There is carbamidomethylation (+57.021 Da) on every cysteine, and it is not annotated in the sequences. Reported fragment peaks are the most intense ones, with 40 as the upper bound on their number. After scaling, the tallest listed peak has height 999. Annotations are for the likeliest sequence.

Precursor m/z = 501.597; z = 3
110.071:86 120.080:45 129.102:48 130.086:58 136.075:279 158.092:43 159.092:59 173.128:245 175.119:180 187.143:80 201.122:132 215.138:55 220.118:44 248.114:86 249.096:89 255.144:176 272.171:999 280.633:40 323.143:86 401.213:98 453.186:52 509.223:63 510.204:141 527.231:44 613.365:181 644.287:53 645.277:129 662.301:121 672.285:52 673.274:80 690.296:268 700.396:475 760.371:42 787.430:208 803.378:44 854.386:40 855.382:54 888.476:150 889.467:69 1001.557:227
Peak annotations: y1 at 175.119; y2 at 272.171; y3 at 401.213; y5 at 613.365; y6 at 700.396; b3 at 323.143; b7 at 803.378; y1-NH3 at 158.092; y2-NH3 at 255.144; b2-H2O at 248.114; b2-NH3 at 249.096; b4-NH3 at 453.186; internal-SI-CO at 173.128; internal-SI at 201.122; immonium H at 110.071; immonium F at 120.080; immonium Y at 136.075
Putative peptide: QHGFAYVSIVEPR
Probability: 99%
Runners-up: nothing close
Mods: none
Elemental formula: C69H103N19O19
Calculated monoisotopic mass: 1501.7678 Da
Intensity explained: 61%
Backbone bonds with an ion: 6 of 12
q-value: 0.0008
Protein match: NADPH dehydrogenase (DASC09_011110, A0AAV5QGE1)
Measured neutral mass: 1501.769 Da
Residues the ladder does not order: Q1-G3, F4-V7, I9-V10

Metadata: The sample was taken from Saccharomycopsis capsularis. The sample: strain: Y-17639; genotype: wild type; material: cells; medium: YM agar; time: 24 days; condition: sporulation. Peptides were produced with trypsin as the protease. Recorded on Q Exactive. The software merged each recognised isotope cluster into one peak at charge 1.